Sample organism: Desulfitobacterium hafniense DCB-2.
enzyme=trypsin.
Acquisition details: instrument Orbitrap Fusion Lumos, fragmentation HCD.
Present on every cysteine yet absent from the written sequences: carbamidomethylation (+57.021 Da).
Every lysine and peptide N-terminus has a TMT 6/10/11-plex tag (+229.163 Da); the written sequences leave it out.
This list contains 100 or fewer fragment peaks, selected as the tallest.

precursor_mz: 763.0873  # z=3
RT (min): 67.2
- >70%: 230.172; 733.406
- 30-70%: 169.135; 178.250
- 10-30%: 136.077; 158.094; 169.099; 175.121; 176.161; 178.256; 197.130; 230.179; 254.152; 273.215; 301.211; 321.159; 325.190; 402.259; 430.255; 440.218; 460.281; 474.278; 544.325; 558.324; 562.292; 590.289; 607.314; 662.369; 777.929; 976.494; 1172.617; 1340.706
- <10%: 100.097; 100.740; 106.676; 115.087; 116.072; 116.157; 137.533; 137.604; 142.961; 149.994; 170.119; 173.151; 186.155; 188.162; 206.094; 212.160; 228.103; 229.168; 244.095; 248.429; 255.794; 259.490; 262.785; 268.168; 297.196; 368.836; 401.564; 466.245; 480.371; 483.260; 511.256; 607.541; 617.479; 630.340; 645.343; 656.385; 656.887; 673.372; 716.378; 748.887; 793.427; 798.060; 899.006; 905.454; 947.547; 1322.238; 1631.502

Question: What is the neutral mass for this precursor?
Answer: Neutral mass: 2286.240 Da; formula: (m/z − 1.00728) × 3.

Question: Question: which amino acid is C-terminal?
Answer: R = arginine.

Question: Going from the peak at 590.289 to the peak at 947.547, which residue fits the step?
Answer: With a residue mass of 357.258, lysine (K) with a TMT 6/10/11-plex tag matches the gap of 357.258.

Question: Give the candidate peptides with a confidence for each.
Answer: AECKPAPVAGDAPVGAYR (99%)

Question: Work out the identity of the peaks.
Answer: 175.121 [y1], 466.245 [y4], 662.369 [y6], 733.406 [y7], 905.454 [y9], 976.494 [y10], 1172.617 [y12], 1340.706 [y14], 301.211 [b1], 430.255 [b2], 590.289 [b3], 947.547 [b4], 474.278 [b4++], 558.324 [b6++], 656.385 [b8++], 777.929 [b11++], 158.094 [y1-NH3], 321.159 [y2-NH3], 645.343 [y6-NH3], 716.378 [y7-NH3], 273.215 [a1], 402.259 [a2], 562.292 [a3], 169.099 [internal PA], 169.135 [internal PV-CO], 197.130 [internal PV], 244.095 [internal AGD], 254.152 [internal PVG], 268.168 [internal APV], 325.190 [internal PVAG], 440.218 [internal PVAGD], 511.256 [internal PVAGDA], 136.077 [immonium Y], 230.172 [whole tag], 656.887 [b8++ 13C]

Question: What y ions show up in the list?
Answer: y1, y4, y6, y7, y9, y10, y12 and y14.

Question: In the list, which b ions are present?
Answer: b1, b2, b3, b4, b6, b8 and b11.